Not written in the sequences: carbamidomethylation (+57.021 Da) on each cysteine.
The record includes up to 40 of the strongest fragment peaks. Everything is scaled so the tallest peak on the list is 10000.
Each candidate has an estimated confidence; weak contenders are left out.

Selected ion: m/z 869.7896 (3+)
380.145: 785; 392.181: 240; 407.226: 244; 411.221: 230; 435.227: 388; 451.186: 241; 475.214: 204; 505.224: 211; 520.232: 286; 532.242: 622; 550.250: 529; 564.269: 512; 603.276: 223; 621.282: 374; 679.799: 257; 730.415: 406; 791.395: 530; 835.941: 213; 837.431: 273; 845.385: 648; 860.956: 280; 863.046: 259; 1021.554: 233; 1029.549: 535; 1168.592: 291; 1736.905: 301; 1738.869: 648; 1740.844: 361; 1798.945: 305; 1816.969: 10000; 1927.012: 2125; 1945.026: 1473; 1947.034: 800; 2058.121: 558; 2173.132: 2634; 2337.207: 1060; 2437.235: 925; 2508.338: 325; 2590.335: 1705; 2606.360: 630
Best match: VATYDLQPEMSSAELTEKLVAAIK 0.90
Precursor error: -1.7 ppm
Explained intensity: 70%
Measured neutral mass: 2606.347 Da
Identified fragments: TYD internal 380.145, YDL internal 392.181, a4 407.226, b4 435.227, b5-H2O 532.242, b5 550.250, y14++ 730.415, b7 791.395, y19++ 1029.549, y21++ 1168.592, y17-H2O 1798.945, y17 1816.969, y18-H2O 1927.012, y18 1945.026, y19 2058.121, y20 2173.132, y22 2437.235, y23 2508.338

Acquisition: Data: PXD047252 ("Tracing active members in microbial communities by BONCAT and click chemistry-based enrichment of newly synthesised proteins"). Species listed for the study: Saccharomyces cerevisiae and Escherichia coli str. K-12 substr. W3110. The sample: extract: newly synthesised protein eluate (amino acid-blocked streptavidin beads). Proteins were digested with trypsin. Instrument | Bruker Daltonics timsTOF series.